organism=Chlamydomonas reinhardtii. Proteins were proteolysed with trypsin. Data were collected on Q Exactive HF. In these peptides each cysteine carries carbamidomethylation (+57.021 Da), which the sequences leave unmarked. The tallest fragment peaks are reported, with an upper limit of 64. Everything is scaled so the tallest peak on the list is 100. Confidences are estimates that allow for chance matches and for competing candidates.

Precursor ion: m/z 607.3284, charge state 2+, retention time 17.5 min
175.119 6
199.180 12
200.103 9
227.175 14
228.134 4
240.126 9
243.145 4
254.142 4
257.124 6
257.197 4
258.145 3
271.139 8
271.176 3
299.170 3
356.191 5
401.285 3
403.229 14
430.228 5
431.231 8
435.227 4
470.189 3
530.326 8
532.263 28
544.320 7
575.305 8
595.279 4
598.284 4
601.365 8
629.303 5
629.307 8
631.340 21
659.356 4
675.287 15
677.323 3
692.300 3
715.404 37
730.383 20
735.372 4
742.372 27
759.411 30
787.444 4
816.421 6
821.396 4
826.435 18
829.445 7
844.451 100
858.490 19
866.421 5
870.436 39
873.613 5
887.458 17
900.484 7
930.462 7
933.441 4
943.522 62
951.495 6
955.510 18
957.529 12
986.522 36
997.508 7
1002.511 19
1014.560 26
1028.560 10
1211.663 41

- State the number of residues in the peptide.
  Residues: 12.

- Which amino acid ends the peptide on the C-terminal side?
  Arginine, symbol R.

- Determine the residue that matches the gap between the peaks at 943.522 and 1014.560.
  The gap equals 71.038 and corresponds to alanine (A), which has a residue mass of 71.037.

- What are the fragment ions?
    175.119 y1 +R
  401.285 y3 +II
  530.326 y4 +E
  601.365 y5 +A
  715.404 y6 +N
  844.451 y7 +E
  943.522 y8 +V
  1014.560 y9 +A
  200.103 b3 +AGA
  271.139 b4 +A
  271.176 y2-NH3
  826.435 y7-H2O
  595.279 b7-H2O
  243.145 a4
  299.170 int(GAAV)

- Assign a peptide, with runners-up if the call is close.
  * AGAAVENAEIIR (99%)

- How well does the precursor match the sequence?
  theoretical_mz=607.3304; error=-3.3 ppm.

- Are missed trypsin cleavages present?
  None were missed.

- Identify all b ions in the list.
  b3 and b4.

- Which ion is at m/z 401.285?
  It is y3 at m/z 401.285: the last 3 residues (IIR), charge 1+.